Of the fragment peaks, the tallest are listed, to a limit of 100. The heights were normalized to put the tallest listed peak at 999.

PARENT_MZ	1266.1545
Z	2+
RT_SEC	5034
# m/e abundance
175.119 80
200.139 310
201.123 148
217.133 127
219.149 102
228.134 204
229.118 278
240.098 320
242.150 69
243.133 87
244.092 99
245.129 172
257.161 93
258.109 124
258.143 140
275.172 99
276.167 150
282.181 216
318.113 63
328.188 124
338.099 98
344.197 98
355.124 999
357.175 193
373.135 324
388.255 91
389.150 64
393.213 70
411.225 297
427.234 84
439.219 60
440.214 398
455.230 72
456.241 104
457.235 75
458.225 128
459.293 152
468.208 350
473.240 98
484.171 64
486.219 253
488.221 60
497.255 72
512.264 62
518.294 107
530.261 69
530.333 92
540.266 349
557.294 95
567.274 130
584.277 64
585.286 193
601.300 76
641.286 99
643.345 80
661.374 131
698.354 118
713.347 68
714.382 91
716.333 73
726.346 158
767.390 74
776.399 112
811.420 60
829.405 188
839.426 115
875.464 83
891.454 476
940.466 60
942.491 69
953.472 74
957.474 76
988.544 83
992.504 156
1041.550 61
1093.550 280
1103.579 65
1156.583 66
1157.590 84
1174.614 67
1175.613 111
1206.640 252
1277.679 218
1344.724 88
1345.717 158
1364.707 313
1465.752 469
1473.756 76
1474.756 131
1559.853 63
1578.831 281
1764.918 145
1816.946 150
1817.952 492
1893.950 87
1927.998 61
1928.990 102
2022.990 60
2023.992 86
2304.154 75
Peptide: [Carbamidomethyl]-GIPALEEWLTSALTTPFELETR
Assignment confidence: 0.65
Precursor neutral mass: 2530.294 Da
Explained peaks:
y7: 891.454
y13: 1465.752
PALEE internal: 540.266
y12: 1364.707
a2: 200.139
PALE internal: 411.225
y14: 1578.831
y9: 1093.550
y10: 1206.640
y11: 1277.679
IPA internal: 282.181
b2: 228.134
PALEEW internal: 726.346
y8: 992.504
y2: 276.167
y15: 1764.918
y6-H2O: 776.399
y4: 518.294
y16: 1893.950
y17 M+1: 2023.992
y1: 175.119
y20: 2304.154
b8: 953.472
b7: 767.390
EWLT internal: 530.261
y17: 2022.990

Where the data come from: The sample under study is from Escherichia coli. The digestion used trypsin. Spectra were recorded on Q Exactive using HCD fragmentation.